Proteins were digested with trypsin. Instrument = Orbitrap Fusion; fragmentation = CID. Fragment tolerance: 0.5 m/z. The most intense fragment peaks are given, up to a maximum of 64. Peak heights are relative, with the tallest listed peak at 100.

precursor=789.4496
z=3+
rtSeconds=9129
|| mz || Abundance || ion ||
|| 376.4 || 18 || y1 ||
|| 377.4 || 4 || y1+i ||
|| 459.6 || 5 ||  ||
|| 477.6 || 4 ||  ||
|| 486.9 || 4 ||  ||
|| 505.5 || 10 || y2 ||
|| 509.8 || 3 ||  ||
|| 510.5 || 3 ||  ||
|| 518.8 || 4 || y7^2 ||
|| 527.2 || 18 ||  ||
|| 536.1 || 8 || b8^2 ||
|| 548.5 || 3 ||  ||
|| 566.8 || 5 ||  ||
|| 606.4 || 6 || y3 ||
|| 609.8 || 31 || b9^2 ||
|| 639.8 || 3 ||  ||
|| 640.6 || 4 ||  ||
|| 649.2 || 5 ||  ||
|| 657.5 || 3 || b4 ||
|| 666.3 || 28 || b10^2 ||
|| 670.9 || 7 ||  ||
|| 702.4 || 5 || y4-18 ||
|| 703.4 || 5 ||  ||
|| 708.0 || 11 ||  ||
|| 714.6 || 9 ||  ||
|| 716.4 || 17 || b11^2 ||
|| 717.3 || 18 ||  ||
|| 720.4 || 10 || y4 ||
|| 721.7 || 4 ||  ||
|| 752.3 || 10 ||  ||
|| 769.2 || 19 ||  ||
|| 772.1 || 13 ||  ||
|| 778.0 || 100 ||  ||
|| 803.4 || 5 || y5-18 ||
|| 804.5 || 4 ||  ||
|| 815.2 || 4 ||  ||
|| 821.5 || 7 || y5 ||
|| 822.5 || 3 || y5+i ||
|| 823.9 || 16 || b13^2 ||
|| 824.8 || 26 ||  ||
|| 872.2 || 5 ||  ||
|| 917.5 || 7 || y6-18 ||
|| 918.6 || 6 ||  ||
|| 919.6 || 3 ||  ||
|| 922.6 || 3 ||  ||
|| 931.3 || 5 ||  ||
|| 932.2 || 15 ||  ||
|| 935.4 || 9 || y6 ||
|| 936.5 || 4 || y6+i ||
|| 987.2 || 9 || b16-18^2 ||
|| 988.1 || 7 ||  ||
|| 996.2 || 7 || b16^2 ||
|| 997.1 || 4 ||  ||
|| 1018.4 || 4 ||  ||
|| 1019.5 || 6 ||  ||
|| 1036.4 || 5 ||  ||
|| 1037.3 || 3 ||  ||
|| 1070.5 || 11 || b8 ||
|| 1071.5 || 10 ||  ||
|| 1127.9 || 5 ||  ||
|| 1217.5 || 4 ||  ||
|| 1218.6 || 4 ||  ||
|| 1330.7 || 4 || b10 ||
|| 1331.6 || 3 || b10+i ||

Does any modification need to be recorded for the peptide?
Yes, this peptide has a TMT 6/10/11-plex tag on the N-terminus and a TMT 6/10/11-plex tag on K17.

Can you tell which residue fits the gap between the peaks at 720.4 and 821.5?
Difference 101.1, in line with threonine (T) (residue mass 101.0).

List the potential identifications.
(+229.16)-LLSNINSVFLTNTNTEK(+229.16)
Probability correct: 99%

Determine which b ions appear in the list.
b4, b8, b9, b10, b11, b13 and b16.

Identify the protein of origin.
Adhesion G protein-coupled receptor E5 (Adgre5, Q9Z0M6), residues 441 to 457.

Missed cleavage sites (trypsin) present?
No, none.

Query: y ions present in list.
y1, y2, y3, y4, y5, y6 and y7.